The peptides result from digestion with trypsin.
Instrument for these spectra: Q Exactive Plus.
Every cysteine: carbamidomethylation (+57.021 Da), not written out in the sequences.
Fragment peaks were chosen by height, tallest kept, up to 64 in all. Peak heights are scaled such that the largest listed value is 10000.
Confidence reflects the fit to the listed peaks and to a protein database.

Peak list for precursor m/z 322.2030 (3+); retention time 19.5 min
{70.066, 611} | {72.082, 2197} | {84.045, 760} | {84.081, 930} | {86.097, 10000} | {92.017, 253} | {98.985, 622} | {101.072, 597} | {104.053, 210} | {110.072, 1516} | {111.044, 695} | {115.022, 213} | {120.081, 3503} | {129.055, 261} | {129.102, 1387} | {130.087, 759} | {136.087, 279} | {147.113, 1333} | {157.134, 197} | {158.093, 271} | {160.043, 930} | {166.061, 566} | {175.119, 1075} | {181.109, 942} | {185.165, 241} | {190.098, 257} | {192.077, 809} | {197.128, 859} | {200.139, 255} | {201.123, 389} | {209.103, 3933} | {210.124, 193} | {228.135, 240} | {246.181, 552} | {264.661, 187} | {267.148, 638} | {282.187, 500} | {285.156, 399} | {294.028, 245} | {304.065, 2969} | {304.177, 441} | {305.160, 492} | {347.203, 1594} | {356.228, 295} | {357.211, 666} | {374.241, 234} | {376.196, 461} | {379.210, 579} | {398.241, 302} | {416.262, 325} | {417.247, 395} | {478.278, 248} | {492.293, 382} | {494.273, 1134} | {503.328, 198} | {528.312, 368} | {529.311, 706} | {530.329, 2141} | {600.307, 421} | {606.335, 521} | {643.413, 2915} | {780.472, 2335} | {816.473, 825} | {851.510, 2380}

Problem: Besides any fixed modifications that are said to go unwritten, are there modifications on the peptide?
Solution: No, none to report.

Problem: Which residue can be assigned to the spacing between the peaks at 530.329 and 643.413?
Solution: The spacing of 113.084 matches leucine or isoleucine (L/I), whose residue mass is 113.084.

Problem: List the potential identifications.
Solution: LAHLGVQVK, 99%

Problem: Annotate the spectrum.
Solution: 72.082 imm(V); 84.045 imm(Q-NH3); 84.081 imm(K-NH3); 86.097 imm(L/I); 101.072 imm(Q); 110.072 imm(H); 129.102 y1-H2O; 130.087 y1-NH3; 147.113 y1; 157.134 a2; 181.109 AH-CO internal; 200.139 VQ-CO internal; 209.103 AH internal; 228.135 VQ internal; 246.181 y2; 285.156 GVQ internal; 304.177 b3-H2O; 356.228 y3-H2O; 357.211 y3-NH3; 374.241 y3; 379.210 AHLG internal; 398.241 LGVQ internal; 492.293 b5; 530.329 y5; 643.413 y6; 780.472 y7; 851.510 y8

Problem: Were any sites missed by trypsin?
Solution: None.